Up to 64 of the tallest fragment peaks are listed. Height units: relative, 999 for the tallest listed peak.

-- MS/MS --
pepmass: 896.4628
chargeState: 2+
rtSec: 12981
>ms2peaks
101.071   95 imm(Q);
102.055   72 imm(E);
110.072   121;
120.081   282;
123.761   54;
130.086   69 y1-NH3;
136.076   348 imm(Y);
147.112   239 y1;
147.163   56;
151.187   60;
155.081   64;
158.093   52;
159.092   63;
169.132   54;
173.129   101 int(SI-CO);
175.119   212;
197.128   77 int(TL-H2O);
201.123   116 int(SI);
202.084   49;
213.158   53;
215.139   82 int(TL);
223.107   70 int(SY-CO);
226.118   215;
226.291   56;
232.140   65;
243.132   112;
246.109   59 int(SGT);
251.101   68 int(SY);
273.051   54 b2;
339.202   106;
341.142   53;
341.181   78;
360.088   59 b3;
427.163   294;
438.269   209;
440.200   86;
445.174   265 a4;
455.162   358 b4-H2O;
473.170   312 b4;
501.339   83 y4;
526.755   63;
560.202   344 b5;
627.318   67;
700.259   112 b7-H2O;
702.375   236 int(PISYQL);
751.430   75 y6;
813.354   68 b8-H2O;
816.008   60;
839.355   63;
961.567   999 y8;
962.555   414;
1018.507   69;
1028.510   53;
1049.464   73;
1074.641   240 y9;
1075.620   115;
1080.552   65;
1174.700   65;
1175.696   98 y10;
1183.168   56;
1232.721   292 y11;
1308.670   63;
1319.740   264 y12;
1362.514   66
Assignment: C[+39.9949]ESISGTLPISYQLLK
Assignment confidence: 75%
Precursor neutral mass: 1790.911 Da

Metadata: Organism: Homo sapiens. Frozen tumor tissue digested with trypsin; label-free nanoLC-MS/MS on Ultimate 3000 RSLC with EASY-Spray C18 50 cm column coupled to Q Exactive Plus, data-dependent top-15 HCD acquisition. Recorded for this sample: material: tumor tissue; clinical group: papillary craniopharyngioma. enzyme=trypsin. The peptide ions were fragmented by HCD; the mass spectrometer was Q Exactive Plus.